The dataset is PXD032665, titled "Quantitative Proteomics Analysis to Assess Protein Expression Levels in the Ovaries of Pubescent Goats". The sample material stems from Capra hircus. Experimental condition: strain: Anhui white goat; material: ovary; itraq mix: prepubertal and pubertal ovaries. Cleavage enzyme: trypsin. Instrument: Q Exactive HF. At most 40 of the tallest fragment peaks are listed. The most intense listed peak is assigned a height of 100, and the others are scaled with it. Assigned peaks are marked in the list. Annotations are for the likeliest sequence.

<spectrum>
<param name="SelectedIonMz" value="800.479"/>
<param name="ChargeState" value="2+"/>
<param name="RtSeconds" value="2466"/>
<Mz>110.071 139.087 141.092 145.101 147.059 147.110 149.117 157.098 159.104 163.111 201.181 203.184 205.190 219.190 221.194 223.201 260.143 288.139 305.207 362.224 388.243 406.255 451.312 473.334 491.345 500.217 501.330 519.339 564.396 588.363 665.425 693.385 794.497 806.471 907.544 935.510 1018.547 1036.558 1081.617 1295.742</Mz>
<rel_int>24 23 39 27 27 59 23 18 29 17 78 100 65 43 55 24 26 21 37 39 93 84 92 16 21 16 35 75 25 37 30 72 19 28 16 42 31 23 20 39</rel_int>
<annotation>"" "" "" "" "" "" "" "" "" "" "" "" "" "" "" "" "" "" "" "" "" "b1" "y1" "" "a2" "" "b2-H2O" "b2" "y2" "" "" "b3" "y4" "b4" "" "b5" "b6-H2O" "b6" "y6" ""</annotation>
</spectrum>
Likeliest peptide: (itraq8)-TIC(pam)IETIK(itraq8) (high)
PTMs: an iTRAQ 8-plex tag on the N-terminus, propionamide on C3 and an iTRAQ 8-plex tag on K8; Elemental formula: C57[13C]14H126N16[15N]2O20S; Monoisotopic mass: 1598.9527 Da; Matched intensity: 36%; From protein: Fibrillin-1 (FBN1, A0A452FIJ8); Residues: 832-839; Observed mass: 1598.943 Da; Residues whose order the peaks leave open: none